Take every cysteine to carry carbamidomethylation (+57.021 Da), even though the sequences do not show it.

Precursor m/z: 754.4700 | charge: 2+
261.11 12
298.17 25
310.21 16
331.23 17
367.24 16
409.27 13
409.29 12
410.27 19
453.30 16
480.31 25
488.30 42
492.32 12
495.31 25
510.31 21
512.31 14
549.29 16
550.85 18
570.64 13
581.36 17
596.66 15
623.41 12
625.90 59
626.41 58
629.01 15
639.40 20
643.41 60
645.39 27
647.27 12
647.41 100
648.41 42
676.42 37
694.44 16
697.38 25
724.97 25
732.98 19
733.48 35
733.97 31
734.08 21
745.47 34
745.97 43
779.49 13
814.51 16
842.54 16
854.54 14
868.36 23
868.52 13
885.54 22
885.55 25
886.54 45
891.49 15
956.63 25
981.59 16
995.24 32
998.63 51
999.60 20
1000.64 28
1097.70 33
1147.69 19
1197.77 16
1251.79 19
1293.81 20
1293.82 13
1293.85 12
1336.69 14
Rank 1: LTPVVLAK[+43.0058]QLAALK (good, 90%)
Mods: carbamylation on K8
Calculated mass: 1506.9497 Da
Precursor error: -16.1 ppm
Share of listed intensity explained: 33%
Cleavages seen: 7 of 13
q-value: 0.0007
Precursor neutral mass: 1506.925 Da
Peak annotations: 331.23 [y3], 643.41 [y6], 814.51 [y7], 885.55 [y8], 998.63 [y9], 1097.70 [y10], 1293.82 [y12], 647.41 [y12^2+], 623.41 [b6], 694.44 [b7], 868.52 [y8-NH3], 981.59 [y9-NH3], 492.32 [b5-H2O], 488.30 [b9-H2O^2+], 745.47 [precursor-H2O^2+], 745.97 [precursor-NH3^2+], 298.17 [internal TPV]

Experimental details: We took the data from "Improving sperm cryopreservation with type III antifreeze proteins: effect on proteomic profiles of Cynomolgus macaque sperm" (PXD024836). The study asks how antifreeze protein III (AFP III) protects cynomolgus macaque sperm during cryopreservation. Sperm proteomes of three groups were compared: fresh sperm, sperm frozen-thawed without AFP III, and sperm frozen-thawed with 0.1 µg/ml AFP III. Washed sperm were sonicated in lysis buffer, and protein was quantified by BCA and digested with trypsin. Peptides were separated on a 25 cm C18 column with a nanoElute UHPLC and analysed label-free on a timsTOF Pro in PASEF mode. Sample conditions: organism: Macaca fascicularis; material: sperm. enzyme=trypsin. Spectra were acquired on timsTOF Pro.